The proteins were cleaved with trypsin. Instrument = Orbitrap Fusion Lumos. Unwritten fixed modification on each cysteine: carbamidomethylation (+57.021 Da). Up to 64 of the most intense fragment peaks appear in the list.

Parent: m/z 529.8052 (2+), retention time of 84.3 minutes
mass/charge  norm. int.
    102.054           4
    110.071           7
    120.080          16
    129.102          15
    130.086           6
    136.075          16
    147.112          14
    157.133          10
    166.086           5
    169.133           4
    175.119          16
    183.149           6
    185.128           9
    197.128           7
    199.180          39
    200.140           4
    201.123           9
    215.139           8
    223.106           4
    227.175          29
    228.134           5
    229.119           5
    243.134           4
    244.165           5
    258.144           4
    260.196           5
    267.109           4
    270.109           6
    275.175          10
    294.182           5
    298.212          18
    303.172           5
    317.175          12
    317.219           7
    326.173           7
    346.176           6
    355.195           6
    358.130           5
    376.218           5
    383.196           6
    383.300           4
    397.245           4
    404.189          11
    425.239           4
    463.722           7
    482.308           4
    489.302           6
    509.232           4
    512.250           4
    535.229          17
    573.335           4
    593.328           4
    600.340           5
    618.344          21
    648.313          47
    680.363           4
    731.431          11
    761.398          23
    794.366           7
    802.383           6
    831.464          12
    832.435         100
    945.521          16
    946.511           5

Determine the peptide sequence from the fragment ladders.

Charge 2+ and m/z 529.8052 put the neutral mass of the precursor at 1057.596 Da.

Reading from the C-terminal end, the y series starts at water plus a proton (19.018):
y1 175.119: +156.101 = R
y(n) 404.189: +229.070 = possibly D + N
y(n) 535.229: +131.040 = M
y(n) 648.313: +113.084 = L/I
y(n) 761.398: +113.085 = L/I
y(n) 832.435: +71.037 = A
y(n) 945.521: +113.086 = L/I
Delta mass, final y ion to intact peptide (MH+): 113.08 = L/I

b ions: N-terminus first, starting mass one proton (1.007):
b2 227.175: +226.168 = possibly L/I + L/I
b3 298.212: +71.037 = A

These steps get as far as LLALLM<229.070>R, leaving the gaps open. Mass does not tell L from I, so L stands for either.

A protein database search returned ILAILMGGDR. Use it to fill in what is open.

229.070 = GGD (calculated 229.070)
The peptide's calculated mass is 1057.595 Da.

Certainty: 99%
Annotation: 157.13 = internal LA-CO | 175.12 = y1 | 185.13 = internal LA | 199.18 = a2 | 227.18 = b2 | 298.21 = b3 | 404.19 = y4 | 535.23 = y5 | 648.31 = y6 | 761.40 = y7 | 832.44 = y8 | 945.52 = y9